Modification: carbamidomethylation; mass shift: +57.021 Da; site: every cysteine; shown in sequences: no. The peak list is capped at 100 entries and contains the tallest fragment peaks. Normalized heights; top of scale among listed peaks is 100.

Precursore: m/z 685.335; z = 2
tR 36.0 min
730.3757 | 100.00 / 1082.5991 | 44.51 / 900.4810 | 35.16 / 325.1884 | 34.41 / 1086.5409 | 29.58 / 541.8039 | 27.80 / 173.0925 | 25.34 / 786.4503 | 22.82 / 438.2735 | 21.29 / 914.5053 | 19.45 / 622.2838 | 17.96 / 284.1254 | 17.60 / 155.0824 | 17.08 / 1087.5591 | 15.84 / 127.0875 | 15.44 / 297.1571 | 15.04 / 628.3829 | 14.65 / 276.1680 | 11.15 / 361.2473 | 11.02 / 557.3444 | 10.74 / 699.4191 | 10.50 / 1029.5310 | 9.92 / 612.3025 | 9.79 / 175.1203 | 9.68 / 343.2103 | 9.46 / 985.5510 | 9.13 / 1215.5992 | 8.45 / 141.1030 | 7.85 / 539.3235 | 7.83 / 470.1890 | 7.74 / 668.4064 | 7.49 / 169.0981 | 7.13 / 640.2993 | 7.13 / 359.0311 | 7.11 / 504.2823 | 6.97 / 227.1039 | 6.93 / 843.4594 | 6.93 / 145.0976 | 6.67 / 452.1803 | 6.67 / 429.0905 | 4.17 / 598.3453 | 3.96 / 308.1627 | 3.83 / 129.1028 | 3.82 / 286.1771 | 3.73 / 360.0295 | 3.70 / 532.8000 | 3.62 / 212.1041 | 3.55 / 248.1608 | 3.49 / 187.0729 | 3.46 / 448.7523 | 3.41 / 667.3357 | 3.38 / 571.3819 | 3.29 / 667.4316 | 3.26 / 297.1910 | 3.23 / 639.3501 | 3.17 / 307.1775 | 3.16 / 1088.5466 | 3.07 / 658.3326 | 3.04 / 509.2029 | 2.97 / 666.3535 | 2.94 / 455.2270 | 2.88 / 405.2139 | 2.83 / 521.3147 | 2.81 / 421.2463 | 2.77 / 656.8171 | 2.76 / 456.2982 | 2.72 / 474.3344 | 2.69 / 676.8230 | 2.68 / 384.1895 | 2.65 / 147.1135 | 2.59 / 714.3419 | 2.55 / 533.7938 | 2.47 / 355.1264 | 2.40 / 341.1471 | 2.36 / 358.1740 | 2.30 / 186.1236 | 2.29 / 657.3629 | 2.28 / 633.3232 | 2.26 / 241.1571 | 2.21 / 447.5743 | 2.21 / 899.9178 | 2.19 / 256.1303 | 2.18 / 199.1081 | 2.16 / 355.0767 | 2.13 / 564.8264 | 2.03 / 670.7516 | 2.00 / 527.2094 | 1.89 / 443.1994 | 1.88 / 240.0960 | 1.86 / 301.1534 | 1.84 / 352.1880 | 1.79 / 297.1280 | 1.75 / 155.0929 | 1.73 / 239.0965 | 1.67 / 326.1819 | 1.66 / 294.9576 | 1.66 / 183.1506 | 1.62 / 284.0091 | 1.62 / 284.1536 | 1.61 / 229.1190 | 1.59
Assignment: GPEGQ[+0.9840]GLPEVETR
Conf.: almost certain
Modifications: deamidation on Q5
Chemical formula: C57H92N16O23
Bonds covered: 12 of 12
Source protein: Coiled-coil domain-containing protein 93 (CCDC93, Q567U6)
Protein positions: 6-18
Precursor neutral mass: 1368.655 Da
Order taken from the database: none
Annotation:
a2: 127.0875
b2: 155.0824
y1: 175.1203
a3: 256.1303
y2: 276.1680
b3: 284.1254
b4: 341.1471
y3: 405.2139
b5-H2O: 452.1803
b5: 470.1890
y4: 504.2823
b6-H2O: 509.2029
b6: 527.2094
a7: 612.3025
b7-H2O: 622.2838
y5: 633.3232
b7: 640.2993
y12 2+: 656.8171
parent-NH3 2+: 676.8230
y6: 730.3757
y7: 843.4594
y8: 900.4810
y9: 1029.5310
y10: 1086.5409
y11: 1215.5992

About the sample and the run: Sample origin: Homo sapiens. The protein sample was treated with trypsin for digestion. Precursors were fragmented using HCD.